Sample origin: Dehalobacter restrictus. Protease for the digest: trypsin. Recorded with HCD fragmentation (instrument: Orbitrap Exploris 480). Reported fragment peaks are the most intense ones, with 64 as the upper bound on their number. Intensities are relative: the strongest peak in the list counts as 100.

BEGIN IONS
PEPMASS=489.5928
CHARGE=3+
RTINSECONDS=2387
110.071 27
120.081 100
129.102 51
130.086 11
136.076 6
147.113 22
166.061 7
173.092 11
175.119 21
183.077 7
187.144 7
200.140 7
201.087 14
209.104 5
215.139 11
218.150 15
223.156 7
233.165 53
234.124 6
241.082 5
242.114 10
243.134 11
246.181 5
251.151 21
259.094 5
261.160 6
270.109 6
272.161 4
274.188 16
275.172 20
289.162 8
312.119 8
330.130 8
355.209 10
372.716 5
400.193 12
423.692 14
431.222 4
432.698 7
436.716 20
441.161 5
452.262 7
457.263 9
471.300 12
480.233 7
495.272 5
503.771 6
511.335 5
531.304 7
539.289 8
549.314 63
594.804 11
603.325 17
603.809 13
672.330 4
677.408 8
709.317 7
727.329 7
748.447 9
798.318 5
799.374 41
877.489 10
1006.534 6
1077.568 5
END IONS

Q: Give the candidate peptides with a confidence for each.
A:
  FIEAEEAKPPHAK - high, 99%

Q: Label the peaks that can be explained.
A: 110.07 [Imm-H] | 120.08 [Imm-F] | 129.10 [y1-H2O] | 130.09 [y1-NH3] | 147.11 [y1] | 173.09 [internal EA-CO] | 183.08 [internal EA-H2O] | 200.14 [y2-H2O] | 201.09 [internal EA] | 209.10 [internal HA] | 215.14 [internal IE-CO] | 218.15 [y2] | 233.17 [a2] | 241.08 [internal EE-H2O] | 243.13 [internal IE] | 259.09 [internal EE] | 261.16 [b2] | 312.12 [internal EAE-H2O] | 330.13 [internal EAE] | 355.21 [y3] | 452.26 [y4] | 503.77 [y9^2] | 539.29 [y10^2] | 549.31 [y5] | 594.80 [y11-H2O^2] | 603.81 [y11^2] | 677.41 [y6] | 748.45 [y7] | 877.49 [y8] | 1006.53 [y9] | 1077.57 [y10]

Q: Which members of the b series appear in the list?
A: b2.

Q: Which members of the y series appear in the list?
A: y1, y2, y3, y4, y5, y6, y7, y8, y9, y10 and y11.

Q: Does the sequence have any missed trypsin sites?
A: Missed sites: 0.

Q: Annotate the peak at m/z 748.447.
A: The ion y7 accounts for m/z 748.447: the last 7 residues (AKPPHAK), charge 1+.